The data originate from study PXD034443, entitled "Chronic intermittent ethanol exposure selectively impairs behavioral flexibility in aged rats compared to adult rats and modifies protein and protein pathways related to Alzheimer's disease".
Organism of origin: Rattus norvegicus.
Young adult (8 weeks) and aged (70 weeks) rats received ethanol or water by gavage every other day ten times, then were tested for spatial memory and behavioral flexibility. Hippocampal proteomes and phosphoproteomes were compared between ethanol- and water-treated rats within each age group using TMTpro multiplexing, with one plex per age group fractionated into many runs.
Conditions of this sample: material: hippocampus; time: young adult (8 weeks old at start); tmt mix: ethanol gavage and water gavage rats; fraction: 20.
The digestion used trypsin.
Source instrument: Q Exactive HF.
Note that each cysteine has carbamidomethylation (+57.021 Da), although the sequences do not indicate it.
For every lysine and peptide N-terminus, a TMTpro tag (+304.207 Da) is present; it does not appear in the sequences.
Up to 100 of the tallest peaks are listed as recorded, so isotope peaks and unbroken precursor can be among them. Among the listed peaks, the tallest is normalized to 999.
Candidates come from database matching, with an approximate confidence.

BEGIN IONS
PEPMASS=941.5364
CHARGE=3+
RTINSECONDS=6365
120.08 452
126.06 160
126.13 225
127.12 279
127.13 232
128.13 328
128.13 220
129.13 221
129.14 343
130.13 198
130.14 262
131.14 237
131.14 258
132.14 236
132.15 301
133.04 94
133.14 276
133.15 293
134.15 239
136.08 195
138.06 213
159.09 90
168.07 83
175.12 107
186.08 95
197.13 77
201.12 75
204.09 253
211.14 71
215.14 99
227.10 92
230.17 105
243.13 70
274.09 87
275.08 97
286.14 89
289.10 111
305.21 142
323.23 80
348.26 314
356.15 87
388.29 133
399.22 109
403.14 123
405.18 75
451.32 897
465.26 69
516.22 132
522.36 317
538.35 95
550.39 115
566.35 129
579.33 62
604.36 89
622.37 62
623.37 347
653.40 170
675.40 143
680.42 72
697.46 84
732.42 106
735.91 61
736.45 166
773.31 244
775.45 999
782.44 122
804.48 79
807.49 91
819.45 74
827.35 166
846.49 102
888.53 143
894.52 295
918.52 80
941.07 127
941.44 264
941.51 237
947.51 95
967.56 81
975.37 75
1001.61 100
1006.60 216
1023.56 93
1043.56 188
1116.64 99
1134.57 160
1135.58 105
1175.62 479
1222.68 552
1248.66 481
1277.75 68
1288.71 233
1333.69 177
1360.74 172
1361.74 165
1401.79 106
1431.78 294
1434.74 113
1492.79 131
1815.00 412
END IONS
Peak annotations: 451.32 (y1), 566.35 (y2), 623.37 (y3), 736.45 (y4), 807.49 (y5), 894.52 (y6), 1277.75 (y10), 604.36 (b3), 804.48 (b5), 918.52 (b6), 1248.66 (b9), 133.04 (Imm-C(cam)), 305.21 (intact tag), 126.13 (reporter), 127.12 (reporter), 127.13 (reporter), 128.13 (reporter), 128.13 (reporter), 129.13 (reporter), 129.14 (reporter), 130.13 (reporter), 130.14 (reporter), 131.14 (reporter), 131.14 (reporter), 132.14 (reporter), 132.15 (reporter), 133.14 (reporter), 133.15 (reporter), 134.15 (reporter)
Proposed peptides:
1. EGISINCGLLALGNVISALGDK (confidence 99%)
Modified residues: only the fixed ones; Calculated monoisotopic mass: 2821.5869 Da; Mass error: +0.2 ppm